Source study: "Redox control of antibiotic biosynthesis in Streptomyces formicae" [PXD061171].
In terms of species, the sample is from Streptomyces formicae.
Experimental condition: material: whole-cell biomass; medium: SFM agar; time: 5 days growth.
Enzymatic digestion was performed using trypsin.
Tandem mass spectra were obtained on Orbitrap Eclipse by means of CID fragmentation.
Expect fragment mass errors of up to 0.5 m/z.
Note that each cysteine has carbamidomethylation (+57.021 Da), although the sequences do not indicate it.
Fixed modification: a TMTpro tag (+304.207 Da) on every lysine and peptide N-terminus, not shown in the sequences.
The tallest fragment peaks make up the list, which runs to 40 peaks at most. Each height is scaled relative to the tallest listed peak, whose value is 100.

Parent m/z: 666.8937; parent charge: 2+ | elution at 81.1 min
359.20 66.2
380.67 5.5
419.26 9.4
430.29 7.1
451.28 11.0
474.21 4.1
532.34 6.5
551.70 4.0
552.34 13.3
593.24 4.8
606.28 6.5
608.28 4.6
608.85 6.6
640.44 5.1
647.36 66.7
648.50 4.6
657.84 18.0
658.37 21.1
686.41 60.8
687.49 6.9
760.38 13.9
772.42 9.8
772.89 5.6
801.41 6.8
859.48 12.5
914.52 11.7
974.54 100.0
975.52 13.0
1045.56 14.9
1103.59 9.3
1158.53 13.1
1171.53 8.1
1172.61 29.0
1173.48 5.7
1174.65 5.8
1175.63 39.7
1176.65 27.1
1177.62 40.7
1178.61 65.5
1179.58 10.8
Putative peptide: NLDLVDALR (confidence 99%)
Modifications: only the fixed ones; Theoretical neutral mass: 1331.7734 Da; Error: -0.4 ppm; Intensity explained: 55%; Backbone bonds with an ion: 8 of 8; Protein match: Aldo-keto reductase (KY5_2601, A0A291Q7E4); Location: 244-252; Protein's organism: Streptomyces formicae; Order taken from the database: none
Fragment ions: y3 (359.20), b1 (419.26), y4 (474.21), b2 (532.34), b3 (647.36), b3 iso1 (648.50), precursor-H2O^2 (657.84), y6 (686.41), y6 iso1 (687.49), b4 (760.38), y7 (801.41), b5 (859.48), y8 (914.52), b6 (974.54), b6 iso1 (975.52), b7 (1045.56), b8 (1158.53)